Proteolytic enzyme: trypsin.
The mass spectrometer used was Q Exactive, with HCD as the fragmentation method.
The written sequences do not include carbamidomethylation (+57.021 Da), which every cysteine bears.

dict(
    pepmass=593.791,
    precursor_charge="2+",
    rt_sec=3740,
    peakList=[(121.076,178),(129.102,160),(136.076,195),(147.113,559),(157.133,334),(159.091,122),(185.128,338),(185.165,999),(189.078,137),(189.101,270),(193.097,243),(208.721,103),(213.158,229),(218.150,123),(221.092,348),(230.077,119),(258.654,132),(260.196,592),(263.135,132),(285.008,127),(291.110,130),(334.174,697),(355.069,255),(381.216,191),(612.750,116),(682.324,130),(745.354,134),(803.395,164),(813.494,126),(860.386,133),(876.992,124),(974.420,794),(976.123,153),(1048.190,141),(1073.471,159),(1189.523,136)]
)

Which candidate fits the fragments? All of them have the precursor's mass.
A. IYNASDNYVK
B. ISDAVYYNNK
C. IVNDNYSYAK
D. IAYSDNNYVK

IVNDNYSYAK, choice C. Matched fragment ions of the b and y series: 2 for A, 2 for B, 8 for C and 3 for D.

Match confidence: very high, 99%
Fragment assignments: 129.102 -> y1-H2O, 136.076 -> Y immonium, 147.113 -> y1, 185.165 -> a2, 213.158 -> b2, 218.150 -> y2, 381.216 -> y3, 745.354 -> y6, 860.386 -> y7, 974.420 -> y8, 1073.471 -> y9